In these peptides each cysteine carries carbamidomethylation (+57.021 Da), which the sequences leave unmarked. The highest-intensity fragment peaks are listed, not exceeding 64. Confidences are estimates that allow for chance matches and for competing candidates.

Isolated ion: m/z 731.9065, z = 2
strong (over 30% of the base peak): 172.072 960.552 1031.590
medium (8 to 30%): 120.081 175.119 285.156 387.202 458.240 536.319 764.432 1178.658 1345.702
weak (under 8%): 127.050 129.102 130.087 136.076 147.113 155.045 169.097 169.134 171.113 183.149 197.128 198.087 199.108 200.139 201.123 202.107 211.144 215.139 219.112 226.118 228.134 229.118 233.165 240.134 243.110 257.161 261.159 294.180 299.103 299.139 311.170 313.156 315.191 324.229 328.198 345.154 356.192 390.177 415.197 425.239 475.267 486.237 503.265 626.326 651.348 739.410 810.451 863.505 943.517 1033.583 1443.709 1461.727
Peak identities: 175.119 -> y1 | 536.319 -> y4 | 651.348 -> y5 | 764.432 -> y6 | 863.505 -> y7 | 960.552 -> y8 | 1031.590 -> y9 | 1178.658 -> y10 | 172.072 -> b2 | 285.156 -> b3 | 503.265 -> b5 | 943.517 -> y8-NH3 | 155.045 -> b2-NH3 | 415.197 -> b4-NH3 | 486.237 -> b5-NH3 | 257.161 -> a3 | 475.267 -> a5 | 169.097 -> int. AP | 169.134 -> int. PV-CO | 197.128 -> int. PV | 200.139 -> int. NL-CO | 201.123 -> int. ID-CO | 219.112 -> int. FA | 228.134 -> int. NL | 229.118 -> int. ID | 233.165 -> int. LF-CO | 261.159 -> int. LF | 425.239 -> int. PVID | 120.081 -> F immonium
Top candidate: GNLFAPVIDTFLR
Match confidence: 0.99
Mods: none; Calculated monoisotopic mass: 1461.7980 Da; Precursor error: +0.3 ppm; Share of listed intensity explained: 69%; Taxon: Spodoptera frugiperda

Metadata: The study's record names Spodoptera frugiperda and Trichoplusia ni. The sample: strain: Sf21; material: cells; extract: tryptic peptides, high pH reversed-phase prefractionated; method: MaxQuant Andromeda peak list, HCD FTMS. Peptides were generated by digestion with trypsin. These are deconvoluted peaks, so an ion of higher charge, the precursor included, can appear at its 1+ m/z.